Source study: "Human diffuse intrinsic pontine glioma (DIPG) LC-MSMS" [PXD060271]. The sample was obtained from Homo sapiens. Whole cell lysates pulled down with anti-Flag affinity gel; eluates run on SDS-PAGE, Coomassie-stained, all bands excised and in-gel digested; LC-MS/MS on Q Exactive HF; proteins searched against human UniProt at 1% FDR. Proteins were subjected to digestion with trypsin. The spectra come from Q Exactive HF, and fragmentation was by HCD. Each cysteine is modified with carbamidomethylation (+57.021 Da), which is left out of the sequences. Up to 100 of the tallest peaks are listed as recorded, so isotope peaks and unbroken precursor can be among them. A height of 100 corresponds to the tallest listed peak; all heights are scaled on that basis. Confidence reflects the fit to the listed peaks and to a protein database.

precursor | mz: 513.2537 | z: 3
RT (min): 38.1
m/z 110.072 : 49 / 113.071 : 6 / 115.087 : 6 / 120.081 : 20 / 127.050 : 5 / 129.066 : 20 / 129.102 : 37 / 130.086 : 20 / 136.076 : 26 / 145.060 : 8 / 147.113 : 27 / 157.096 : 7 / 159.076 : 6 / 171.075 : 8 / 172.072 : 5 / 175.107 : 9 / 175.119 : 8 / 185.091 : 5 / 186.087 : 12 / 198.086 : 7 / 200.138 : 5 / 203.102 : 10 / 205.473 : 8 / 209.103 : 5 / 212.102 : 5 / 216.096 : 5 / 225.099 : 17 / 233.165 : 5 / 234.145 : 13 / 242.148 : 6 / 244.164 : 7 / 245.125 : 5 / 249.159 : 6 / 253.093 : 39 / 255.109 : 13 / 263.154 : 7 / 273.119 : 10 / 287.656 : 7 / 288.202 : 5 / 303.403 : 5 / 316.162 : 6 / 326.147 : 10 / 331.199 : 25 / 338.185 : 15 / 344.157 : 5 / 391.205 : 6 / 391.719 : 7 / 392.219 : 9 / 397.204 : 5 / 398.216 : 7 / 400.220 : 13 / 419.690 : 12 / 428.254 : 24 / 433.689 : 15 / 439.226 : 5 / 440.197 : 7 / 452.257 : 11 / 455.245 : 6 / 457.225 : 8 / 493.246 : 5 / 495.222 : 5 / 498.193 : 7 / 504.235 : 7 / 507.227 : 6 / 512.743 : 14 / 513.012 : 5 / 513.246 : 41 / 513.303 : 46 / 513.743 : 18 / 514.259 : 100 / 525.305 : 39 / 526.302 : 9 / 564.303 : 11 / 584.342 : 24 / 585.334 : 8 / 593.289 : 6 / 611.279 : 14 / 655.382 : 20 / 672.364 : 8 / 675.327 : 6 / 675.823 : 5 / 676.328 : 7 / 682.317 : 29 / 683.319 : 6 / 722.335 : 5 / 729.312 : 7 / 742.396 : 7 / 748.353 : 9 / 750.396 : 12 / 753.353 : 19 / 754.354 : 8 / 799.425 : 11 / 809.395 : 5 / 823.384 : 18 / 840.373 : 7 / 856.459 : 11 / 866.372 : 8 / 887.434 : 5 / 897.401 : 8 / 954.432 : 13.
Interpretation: GNQDKDAHFPPPSK 99%
PTMs: none | Formula: C67H100N20O22 | Theoretical neutral mass: 1536.7321 Da | Mass error: +4.7 ppm | Matched intensity: 26% | Bonds covered: 8 of 13 | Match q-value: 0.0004 | Protein's organism: Homo sapiens | Neutral mass: 1536.739 Da | Order taken from the database: G1-N2, Q3-A7
Peak identities:
  110.072 Imm-H
  525.305 y(5)
  129.102 y(1)-H2O
  147.113 y(1)
  331.199 y(3)
  428.254 y(4)
  130.086 y(1)-NH3
  120.081 Imm-F
  433.689 b(8)++
  234.145 y(2)
  672.364 y(6)
  866.372 b(8)
  263.154 y(5)++
  729.312 b(7)
  157.096 y(3)-H2O++
  676.328 y(12)-NH3++ iso2
  507.227 b(9)++
  675.327 y(12)-NH3++
  675.823 y(12)-NH3++ iso1
  172.072 b(2)